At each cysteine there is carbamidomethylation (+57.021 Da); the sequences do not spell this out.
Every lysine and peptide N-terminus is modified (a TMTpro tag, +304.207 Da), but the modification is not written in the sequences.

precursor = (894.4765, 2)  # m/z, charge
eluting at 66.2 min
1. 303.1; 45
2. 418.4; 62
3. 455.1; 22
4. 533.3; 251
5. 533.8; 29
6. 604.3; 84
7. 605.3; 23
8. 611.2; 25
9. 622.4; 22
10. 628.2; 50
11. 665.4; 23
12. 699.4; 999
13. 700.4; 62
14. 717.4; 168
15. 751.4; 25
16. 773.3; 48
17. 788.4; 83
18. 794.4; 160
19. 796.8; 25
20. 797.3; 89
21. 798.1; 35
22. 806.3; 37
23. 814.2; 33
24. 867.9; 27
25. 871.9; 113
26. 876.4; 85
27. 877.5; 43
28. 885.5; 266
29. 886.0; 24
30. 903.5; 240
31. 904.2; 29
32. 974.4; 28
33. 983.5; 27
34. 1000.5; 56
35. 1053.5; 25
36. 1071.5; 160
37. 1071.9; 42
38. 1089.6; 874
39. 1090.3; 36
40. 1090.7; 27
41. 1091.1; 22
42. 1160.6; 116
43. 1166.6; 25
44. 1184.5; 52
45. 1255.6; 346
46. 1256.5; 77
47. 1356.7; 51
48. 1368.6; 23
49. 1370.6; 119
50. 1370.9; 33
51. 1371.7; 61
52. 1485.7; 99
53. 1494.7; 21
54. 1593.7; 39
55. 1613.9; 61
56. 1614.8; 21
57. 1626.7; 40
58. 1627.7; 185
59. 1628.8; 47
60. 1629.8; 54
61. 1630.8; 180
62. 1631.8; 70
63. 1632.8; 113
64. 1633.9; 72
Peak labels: 303.1 -> y2 +QR, 699.4 -> y6, 1000.5 -> y9 +DAD, 1071.5 -> y10 +A, 1184.5 -> y11 +I, 1255.6 -> y12 +A, 1370.6 -> y13 +D, 418.4 -> b1 +L, 533.3 -> b2 +D, 604.3 -> b3 +A, 717.4 -> b4 +I, 788.4 -> b5 +A, 903.5 -> b6 +D, 974.4 -> b7 +A, 1089.6 -> b8 +D, 1160.6 -> b9 +A, 1356.7 -> b11 +PV, 1485.7 -> b12 +E, 1613.9 -> b13 +Q, 797.3 -> y7-17, 983.5 -> y9-17, 1053.5 -> y10-18, 1166.6 -> y11-18, 605.3 -> b3 M+1, 700.4 -> y6 M+1, 1256.5 -> y12 M+1, 1614.8 -> b13 M+1
Peptide matches:
  LDAIADADAPVEQR	99%
Calculated monoisotopic mass: 1786.9386 Da
Error: -0.1 ppm
Explained intensity: 66%
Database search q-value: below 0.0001
Protein match: Transcriptional regulator, TetR family (KY5_1550c, A0A291Q4V8)
Species: Streptomyces formicae

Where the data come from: Sample from Streptomyces formicae. Biomass from SFM agar (5 days, cellophane) lysed in SDS, chloroform/methanol precipitation, trypsin digestion in SDC, TMT16plex labelling, pooled, high-pH reversed-phase fractionation, LC-MS/MS on Orbitrap Eclipse. Experimental condition: material: whole-cell biomass; medium: SFM agar; time: 5 days growth. Protein digestion was performed with trypsin. Recorded with CID fragmentation (instrument: Orbitrap Eclipse). Low-resolution MS/MS; allow 0.5 m/z on fragment masses.